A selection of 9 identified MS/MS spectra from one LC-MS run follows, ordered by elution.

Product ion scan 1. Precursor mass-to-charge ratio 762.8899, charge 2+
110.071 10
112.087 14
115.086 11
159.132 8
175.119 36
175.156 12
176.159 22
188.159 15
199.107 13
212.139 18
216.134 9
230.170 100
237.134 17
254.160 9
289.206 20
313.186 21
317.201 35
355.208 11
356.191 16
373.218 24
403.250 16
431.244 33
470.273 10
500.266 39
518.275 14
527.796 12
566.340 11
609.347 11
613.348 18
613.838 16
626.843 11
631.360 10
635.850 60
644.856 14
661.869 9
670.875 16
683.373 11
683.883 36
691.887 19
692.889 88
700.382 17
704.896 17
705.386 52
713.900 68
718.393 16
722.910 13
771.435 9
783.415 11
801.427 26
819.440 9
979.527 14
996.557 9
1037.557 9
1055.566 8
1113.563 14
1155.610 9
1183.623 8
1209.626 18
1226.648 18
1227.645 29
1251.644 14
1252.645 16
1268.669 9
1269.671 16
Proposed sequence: [TMT6plex]-SNSLST[Phospho]PRPTR
How sure: 85%
Next best: [TMT6plex]-SNSLS[Phospho]TPRPTR, 10%
Explained peaks (first sequence): [(175.119, "y1"), (373.218, "y3"), (317.201, "b1"), (431.244, "b2"), (518.275, "b3"), (631.360, "b4"), (718.393, "b5"), (355.208, "y3-H2O"), (356.191, "y3-NH3"), (609.347, "y5-NH3"), (996.557, "y9-H3PO4"), (500.266, "b3-H2O"), (613.348, "b4-H2O"), (700.382, "b5-H2O"), (801.427, "b6-H3PO4"), (527.796, "b8-H3PO4++"), (626.843, "b10-H3PO4++"), (289.206, "a1"), (403.250, "a2"), (713.900, "precursor-H3PO4++"), (112.087, "immonium R-NH3"), (230.170, "whole tag")]

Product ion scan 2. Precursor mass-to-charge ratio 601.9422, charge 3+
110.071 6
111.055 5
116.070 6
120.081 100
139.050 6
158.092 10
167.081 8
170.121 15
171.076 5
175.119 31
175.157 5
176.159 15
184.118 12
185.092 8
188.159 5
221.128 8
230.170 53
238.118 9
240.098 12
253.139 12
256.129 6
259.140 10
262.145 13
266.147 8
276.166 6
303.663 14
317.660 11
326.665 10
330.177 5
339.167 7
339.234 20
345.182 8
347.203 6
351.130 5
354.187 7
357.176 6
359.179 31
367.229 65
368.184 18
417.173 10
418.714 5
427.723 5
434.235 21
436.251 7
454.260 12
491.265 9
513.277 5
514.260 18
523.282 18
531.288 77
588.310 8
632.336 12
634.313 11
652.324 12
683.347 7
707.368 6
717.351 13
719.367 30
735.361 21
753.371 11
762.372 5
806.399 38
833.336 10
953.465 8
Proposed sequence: [TMT6plex]-HSS[Phospho]ETFSSTPSATR
How sure: 95%
Next best: n/a
Explained peaks: [(175.119, "y1"), (276.166, "y2"), (347.203, "y3"), (434.235, "y4"), (531.288, "y5"), (266.147, "y5++"), (632.336, "y6"), (719.367, "y7"), (806.399, "y8"), (953.465, "y9"), (367.229, "b1"), (184.118, "b1++"), (454.260, "b2"), (158.092, "y1-NH3"), (259.140, "y2-NH3"), (330.177, "y3-NH3"), (513.277, "y5-H2O"), (514.260, "y5-NH3"), (436.251, "b2-H2O"), (523.282, "b3-H3PO4"), (262.145, "b3-H3PO4++"), (652.324, "b4-H3PO4"), (326.665, "b4-H3PO4++"), (753.371, "b5-H3PO4"), (833.336, "b5-H2O"), (417.173, "b5-H2O++"), (339.234, "a1"), (167.081, "internal PS-H2O"), (185.092, "internal PS"), (238.118, "internal PSA-H2O"), (256.129, "internal PSA"), (357.176, "internal TPSA"), (110.071, "immonium H"), (120.081, "immonium F"), (230.170, "whole tag")]

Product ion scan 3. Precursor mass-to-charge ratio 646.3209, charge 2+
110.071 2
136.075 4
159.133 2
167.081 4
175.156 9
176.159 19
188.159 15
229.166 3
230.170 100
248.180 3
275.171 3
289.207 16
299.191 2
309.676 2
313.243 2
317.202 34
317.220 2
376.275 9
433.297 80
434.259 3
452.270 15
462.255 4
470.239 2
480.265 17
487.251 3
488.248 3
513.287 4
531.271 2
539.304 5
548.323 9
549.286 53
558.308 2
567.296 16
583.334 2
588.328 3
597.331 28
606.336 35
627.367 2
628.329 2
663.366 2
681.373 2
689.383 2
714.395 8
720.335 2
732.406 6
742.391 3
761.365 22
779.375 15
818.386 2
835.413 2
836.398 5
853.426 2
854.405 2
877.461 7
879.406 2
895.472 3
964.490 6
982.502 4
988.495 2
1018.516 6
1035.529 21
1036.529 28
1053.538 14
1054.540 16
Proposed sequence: [TMT6plex]-SYS[Phospho]PDGK[TMT6plex]
How sure: 99%
Next best: n/a
Explained peaks: [(376.275, "y1"), (433.297, "y2"), (548.323, "y3"), (317.202, "b1"), (480.265, "b2"), (627.367, "y4-H2O"), (714.395, "y5-H3PO4"), (877.461, "y6-H3PO4"), (462.255, "b2-H2O"), (549.286, "b3-H3PO4"), (761.365, "b5-H3PO4"), (818.386, "b6-H3PO4"), (289.207, "a1"), (452.270, "a2"), (597.331, "precursor-H3PO4++"), (136.075, "immonium Y"), (230.170, "whole tag")]

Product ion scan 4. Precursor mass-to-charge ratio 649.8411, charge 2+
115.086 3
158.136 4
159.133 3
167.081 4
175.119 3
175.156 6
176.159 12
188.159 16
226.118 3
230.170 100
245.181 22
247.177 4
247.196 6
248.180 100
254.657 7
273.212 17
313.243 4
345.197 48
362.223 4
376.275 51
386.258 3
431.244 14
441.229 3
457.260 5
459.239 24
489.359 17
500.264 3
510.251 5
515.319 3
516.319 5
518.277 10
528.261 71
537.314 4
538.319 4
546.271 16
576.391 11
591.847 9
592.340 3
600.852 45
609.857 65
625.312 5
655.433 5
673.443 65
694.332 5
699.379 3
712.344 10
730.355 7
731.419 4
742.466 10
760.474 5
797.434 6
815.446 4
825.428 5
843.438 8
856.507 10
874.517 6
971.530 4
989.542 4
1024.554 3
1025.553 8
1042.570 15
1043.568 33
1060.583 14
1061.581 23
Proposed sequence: [TMT6plex]-DNS[Phospho]PSLK[TMT6plex]
How sure: 99%
Next best: n/a
Explained peaks: [(376.275, "y1"), (489.359, "y2"), (576.391, "y3"), (673.443, "y4"), (345.197, "b1"), (459.239, "b2"), (655.433, "y4-H2O"), (742.466, "y5-H3PO4"), (856.507, "y6-H3PO4"), (441.229, "b2-H2O"), (528.261, "b3-H3PO4"), (625.312, "b4-H3PO4"), (712.344, "b5-H3PO4"), (825.428, "b6-H3PO4"), (431.244, "a2"), (600.852, "precursor-H3PO4++"), (230.170, "whole tag")]

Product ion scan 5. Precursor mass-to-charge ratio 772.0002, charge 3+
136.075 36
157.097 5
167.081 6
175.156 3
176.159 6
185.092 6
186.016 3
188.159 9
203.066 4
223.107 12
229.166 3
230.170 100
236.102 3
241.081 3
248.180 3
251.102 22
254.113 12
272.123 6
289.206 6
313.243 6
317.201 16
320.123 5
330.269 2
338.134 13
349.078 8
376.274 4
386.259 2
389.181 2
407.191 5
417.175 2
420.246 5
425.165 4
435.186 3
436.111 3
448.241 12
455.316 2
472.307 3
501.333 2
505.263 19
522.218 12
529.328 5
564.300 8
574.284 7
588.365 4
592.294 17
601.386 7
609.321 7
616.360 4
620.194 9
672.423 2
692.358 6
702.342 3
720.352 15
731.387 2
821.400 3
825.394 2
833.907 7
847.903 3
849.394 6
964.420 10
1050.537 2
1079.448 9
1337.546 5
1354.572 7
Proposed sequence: [TMT6plex]-SMGSQEDDSGNK[TMT6plex]PSSYS[Phospho]
How sure: 98%
Next best: n/a
Explained peaks: [(186.016, "y1"), (349.078, "y2"), (436.111, "y3"), (620.194, "y5"), (317.201, "b1"), (448.241, "b2"), (505.263, "b3"), (592.294, "b4"), (720.352, "b5"), (849.394, "b6"), (964.420, "b7"), (1079.448, "b8"), (1337.546, "b11"), (847.903, "b12++"), (251.102, "y2-H3PO4"), (338.134, "y3-H3PO4"), (425.165, "y4-H3PO4"), (522.218, "y5-H3PO4"), (1050.537, "y8-H3PO4"), (574.284, "b4-H2O"), (702.342, "b5-H2O"), (289.206, "a1"), (420.246, "a2"), (564.300, "a4"), (692.358, "a5"), (821.400, "a6"), (157.097, "internal PS-CO"), (167.081, "internal PS-H2O"), (185.092, "internal PS"), (203.066, "internal DS"), (254.113, "internal PSS-H2O"), (272.123, "internal PSS"), (435.186, "internal PSSY"), (455.316, "internal K[TMT6plex]P"), (472.307, "internal NK[TMT6plex]"), (529.328, "internal GNK[TMT6plex]"), (616.360, "internal SGNK[TMT6plex]"), (136.075, "immonium Y"), (230.170, "whole tag")]

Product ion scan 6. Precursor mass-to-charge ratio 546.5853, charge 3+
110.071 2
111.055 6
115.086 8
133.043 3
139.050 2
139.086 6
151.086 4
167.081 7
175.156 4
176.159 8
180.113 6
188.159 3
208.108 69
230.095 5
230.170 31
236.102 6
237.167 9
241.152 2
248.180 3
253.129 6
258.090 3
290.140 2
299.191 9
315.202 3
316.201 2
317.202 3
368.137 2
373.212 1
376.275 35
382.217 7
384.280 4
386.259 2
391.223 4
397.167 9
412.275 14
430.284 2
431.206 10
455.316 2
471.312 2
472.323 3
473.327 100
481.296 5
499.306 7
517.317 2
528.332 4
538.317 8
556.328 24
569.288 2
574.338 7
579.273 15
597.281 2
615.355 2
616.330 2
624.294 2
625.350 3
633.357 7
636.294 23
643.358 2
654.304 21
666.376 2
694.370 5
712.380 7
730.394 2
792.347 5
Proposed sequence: [TMT6plex]-S[Phospho]LSGSS[Phospho]PC[Carbamidomethyl]PK[TMT6plex]
How sure: 85%
Next best: [TMT6plex]-SLS[Phospho]GSS[Phospho]PC[Carbamidomethyl]PK[TMT6plex], 5%; [TMT6plex]-SLSGS[Phospho]S[Phospho]PC[Carbamidomethyl]PK[TMT6plex], 5%
Explained peaks (first sequence): [(376.275, "y1"), (473.327, "y2"), (237.167, "y2++"), (633.357, "y3"), (397.167, "b1"), (597.281, "b3"), (654.304, "b4"), (455.316, "y2-H2O"), (616.330, "y3-NH3"), (412.275, "b2-H3PO4"), (499.306, "b3-H3PO4"), (579.273, "b3-H2O"), (556.328, "b4-H3PO4"), (636.294, "b4-H2O"), (643.358, "b5-H3PO4"), (569.288, "a3"), (230.095, "internal PC[Carbamidomethyl]-CO"), (258.090, "internal PC[Carbamidomethyl]"), (133.043, "immonium C(cam)"), (230.170, "whole tag")]

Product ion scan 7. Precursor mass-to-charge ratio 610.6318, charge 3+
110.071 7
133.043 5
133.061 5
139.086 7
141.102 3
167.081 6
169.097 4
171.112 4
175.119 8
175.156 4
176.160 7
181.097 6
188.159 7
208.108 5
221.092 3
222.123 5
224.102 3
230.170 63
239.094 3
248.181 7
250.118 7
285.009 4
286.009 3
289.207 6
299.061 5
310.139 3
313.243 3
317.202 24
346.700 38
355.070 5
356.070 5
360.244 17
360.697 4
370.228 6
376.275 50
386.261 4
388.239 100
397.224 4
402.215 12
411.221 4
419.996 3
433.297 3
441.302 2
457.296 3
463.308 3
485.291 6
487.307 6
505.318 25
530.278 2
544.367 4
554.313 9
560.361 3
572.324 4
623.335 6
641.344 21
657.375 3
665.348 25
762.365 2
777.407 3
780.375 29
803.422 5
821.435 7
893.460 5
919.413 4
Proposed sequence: [TMT6plex]-SAPSS[Phospho]PTLDC[Carbamidomethyl]EK[TMT6plex]
How sure: 95%
Next best: n/a
Explained peaks: [(376.275, "y1"), (505.318, "y2"), (665.348, "y3"), (780.375, "y4"), (893.460, "y5"), (317.202, "b1"), (388.239, "b2"), (485.291, "b3"), (572.324, "b4"), (487.307, "y2-H2O"), (762.365, "y4-H2O"), (370.228, "b2-H2O"), (554.313, "b4-H2O"), (641.344, "b5-H3PO4"), (919.413, "b7-H2O"), (289.207, "a1"), (360.244, "a2"), (457.296, "a3"), (141.102, "internal AP-CO"), (169.097, "internal AP"), (133.043, "immonium C(cam)"), (230.170, "whole tag")]

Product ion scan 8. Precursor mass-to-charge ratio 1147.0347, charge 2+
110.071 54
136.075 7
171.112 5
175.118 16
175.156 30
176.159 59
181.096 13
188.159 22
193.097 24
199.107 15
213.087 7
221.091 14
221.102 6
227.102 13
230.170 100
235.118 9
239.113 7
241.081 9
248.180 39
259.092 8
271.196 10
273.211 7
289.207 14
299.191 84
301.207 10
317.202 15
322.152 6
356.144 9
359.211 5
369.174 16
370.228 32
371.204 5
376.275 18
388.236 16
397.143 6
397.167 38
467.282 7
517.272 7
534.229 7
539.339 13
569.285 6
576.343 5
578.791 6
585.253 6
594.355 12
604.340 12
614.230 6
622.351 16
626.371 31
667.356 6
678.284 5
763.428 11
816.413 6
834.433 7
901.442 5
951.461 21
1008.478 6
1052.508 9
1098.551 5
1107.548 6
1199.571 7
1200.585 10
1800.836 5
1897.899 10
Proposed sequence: [TMT6plex]-S[Phospho]PPSSSEIFTPAHEENVR
How sure: 85%
Next best: something else, 15%
Explained peaks: [(175.118, "y1"), (517.272, "y4"), (951.461, "y8"), (1052.508, "y9"), (1199.571, "y10"), (397.167, "b1"), (371.204, "y3-NH3"), (667.356, "b5-H3PO4"), (369.174, "a1"), (110.071, "immonium H"), (230.170, "whole tag")]

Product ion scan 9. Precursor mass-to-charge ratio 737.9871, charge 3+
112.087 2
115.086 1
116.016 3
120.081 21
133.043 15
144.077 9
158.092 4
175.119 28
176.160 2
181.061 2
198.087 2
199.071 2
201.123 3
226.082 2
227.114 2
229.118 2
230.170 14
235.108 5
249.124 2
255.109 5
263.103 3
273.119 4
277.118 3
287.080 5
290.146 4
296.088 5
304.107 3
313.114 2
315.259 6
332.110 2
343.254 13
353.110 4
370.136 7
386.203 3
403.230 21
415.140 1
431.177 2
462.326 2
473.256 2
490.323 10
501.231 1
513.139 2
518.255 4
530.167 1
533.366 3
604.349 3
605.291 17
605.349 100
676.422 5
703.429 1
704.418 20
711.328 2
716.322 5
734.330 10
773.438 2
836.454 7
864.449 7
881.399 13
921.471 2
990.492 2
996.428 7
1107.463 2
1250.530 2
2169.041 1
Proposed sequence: [TMT6plex]-LFDVC[Carbamidomethyl]GS[Phospho]QDFESDLDR
How sure: 99%
Next best: n/a
Explained peaks: [(175.119, "y1"), (290.146, "y2"), (403.230, "y3"), (518.255, "y4"), (605.291, "y5"), (734.330, "y6"), (881.399, "y7"), (996.428, "y8"), (343.254, "b1"), (490.323, "b2"), (605.349, "b3"), (704.418, "b4"), (864.449, "b5"), (921.471, "b6"), (158.092, "y1-NH3"), (273.119, "y2-NH3"), (386.203, "y3-NH3"), (501.231, "y4-NH3"), (716.322, "y6-H2O"), (1107.463, "y9-NH3"), (1250.530, "y11-H3PO4"), (990.492, "b7-H3PO4"), (315.259, "a1"), (462.326, "a2"), (676.422, "a4"), (836.454, "a5"), (201.123, "internal DL-CO"), (229.118, "internal DL"), (235.108, "internal FD-CO"), (249.124, "internal FE-CO"), (263.103, "internal FD"), (277.118, "internal FE"), (332.110, "internal ESD"), (431.177, "internal SDLD"), (112.087, "immonium R-NH3"), (120.081, "immonium F"), (133.043, "immonium C(cam)"), (230.170, "whole tag")]

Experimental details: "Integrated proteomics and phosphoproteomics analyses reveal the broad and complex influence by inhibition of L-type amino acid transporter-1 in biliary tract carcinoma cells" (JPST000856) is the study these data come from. The sample was sourced from Homo sapiens. Sample conditions: strain: KKU-100; material: biliary tract cancer cells; extract: IMAC phosphopeptide enrichment. The sample was digested using trypsin. MS/MS acquired on Q Exactive.